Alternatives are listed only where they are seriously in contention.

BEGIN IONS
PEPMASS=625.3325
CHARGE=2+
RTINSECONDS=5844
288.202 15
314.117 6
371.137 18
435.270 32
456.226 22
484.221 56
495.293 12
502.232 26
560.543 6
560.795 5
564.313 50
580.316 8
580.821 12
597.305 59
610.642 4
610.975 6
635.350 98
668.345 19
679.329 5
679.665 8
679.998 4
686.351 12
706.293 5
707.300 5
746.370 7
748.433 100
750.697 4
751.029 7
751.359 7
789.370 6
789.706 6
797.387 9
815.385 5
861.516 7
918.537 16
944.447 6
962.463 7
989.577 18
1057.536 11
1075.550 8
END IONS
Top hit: EMAGLLAEFIR - 99%
Calculated mass: 1248.6536 Da | Precursor mass error: -2.6 ppm | Intensity explained: 82% | Cleavages seen: 9 of 10 | Precursor neutral mass: 1248.650 Da
Fragment ions: 288.202 y2, 314.117 b3-H2O, 371.137 b4-H2O, 435.270 y3, 484.221 b5-H2O, 495.293 y9^2+, 502.232 b5, 564.313 y4, 597.305 b6-H2O, 635.350 y5, 668.345 b7-H2O, 686.351 b7, 748.433 y6, 797.387 b8-H2O, 861.516 y7, 918.537 y8, 944.447 b9-H2O, 962.463 b9, 989.577 y9, 1057.536 b10-H2O, 1075.550 b10

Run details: Cleavage enzyme: trypsin. Instrument used: LTQ Orbitrap Velos. Fragmentation used: CID.